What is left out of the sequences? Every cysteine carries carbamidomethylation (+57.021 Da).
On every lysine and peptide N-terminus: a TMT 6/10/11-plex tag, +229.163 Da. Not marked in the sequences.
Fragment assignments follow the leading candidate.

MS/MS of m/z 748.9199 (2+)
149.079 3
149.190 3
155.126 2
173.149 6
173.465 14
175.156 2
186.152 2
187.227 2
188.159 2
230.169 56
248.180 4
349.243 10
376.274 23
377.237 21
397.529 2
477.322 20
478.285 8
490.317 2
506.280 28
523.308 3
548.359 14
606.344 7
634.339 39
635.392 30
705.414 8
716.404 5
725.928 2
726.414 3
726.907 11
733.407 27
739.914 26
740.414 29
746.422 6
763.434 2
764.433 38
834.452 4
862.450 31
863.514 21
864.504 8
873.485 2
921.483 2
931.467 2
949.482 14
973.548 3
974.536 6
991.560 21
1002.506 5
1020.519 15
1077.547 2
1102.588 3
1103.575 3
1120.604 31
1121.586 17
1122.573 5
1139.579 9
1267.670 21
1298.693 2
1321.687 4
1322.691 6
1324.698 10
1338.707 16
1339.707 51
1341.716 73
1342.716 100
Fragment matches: 376.274 -> y(1) +K, 477.322 -> y(2) +T, 548.359 -> y(3) +A, 635.392 -> y(4) +S, 764.433 -> y(5) +E, 991.560 -> y(7) +QV, 1120.604 -> y(8) +E, 377.237 -> b(1) +F, 506.280 -> b(2) +E, 634.339 -> b(3) +Q, 733.407 -> b(4) +V, 862.450 -> b(5) +E, 949.482 -> b(6) +S, 1020.519 -> b(7) +A, 746.422 -> y(5)-H2O, 973.548 -> y(7)-H2O, 974.536 -> y(7)-NH3, 1102.588 -> y(8)-H2O, 931.467 -> b(6)-H2O, 1002.506 -> b(7)-H2O, 349.243 -> a(1), 478.285 -> a(2), 606.344 -> a(3), 705.414 -> a(4), 834.452 -> a(5), 921.483 -> a(6), 739.914 -> parent-H2O 2+, 740.414 -> parent-NH3 2+, 230.169 -> tag ion
Plausible peptides:
  FEQVESATK | very high
Calculated monoisotopic mass: 1495.8288 Da
Share of listed intensity explained: 56%
Bond coverage: 8 of 8
Protein: Splicing factor U2AF subunit (CTHT_0003520, G0RZM8)
Species: Chaetomium thermophilum
Precursor neutral mass: 1495.825 Da
Residues the ladder does not order: none

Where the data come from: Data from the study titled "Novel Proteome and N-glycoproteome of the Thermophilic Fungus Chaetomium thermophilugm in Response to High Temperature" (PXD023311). The sample was taken from Thermochaetoides thermophila. The sample: strain: CGMCC 3.17990; material: mycelium; medium: CCM medium; time: 3 days growth; temperature: 30, 50 and 55 °C mixed in one TMT set; fraction: 13. Proteins were digested with trypsin. Spectra were acquired by HCD fragmentation; the instrument was Q Exactive Plus.